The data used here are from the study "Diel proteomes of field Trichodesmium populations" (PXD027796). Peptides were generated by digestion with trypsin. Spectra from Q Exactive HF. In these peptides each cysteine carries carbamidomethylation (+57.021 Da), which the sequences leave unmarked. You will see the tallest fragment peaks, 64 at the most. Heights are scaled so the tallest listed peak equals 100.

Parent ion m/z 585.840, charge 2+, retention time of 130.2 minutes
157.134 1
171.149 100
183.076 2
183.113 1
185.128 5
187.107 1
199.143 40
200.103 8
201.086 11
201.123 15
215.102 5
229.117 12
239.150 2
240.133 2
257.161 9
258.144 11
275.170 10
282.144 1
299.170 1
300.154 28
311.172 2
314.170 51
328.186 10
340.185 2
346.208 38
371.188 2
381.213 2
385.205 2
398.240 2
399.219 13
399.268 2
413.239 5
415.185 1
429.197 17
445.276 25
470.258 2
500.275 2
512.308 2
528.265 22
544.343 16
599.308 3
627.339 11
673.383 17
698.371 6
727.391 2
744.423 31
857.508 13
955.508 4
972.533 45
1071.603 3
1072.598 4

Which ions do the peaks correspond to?
157.13: internal-LA-28; 171.15: a2; 183.08: internal-AE-18; 185.13: internal-LA; 187.11: internal-VD-28; 199.14: b2; 200.10: internal-AQ; 201.09: internal-AE; 201.12: internal-DL-28; 215.10: internal-VD; 229.12: internal-DL; 257.16: y2-18; 258.14: y2-17; 275.17: y2; 299.17: internal-VAQ; 300.15: internal-DLA; 314.17: b3; 328.19: internal-VDL; 346.21: y3; 398.24: internal-VVAQ; 413.24: internal-LAEV; 429.20: internal-DLAE; 445.28: y4; 544.34: y5; 627.34: b6; 673.38: y6; 727.39: y7-17; 744.42: y7; 857.51: y8; 955.51: y9-17; 972.53: y9; 1071.60: y10

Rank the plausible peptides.
  VVDLAEVVAQK, 0.99

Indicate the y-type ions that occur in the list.
y2, y3, y4, y5, y6, y7, y8, y9 and y10.

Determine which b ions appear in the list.
b2, b3 and b6.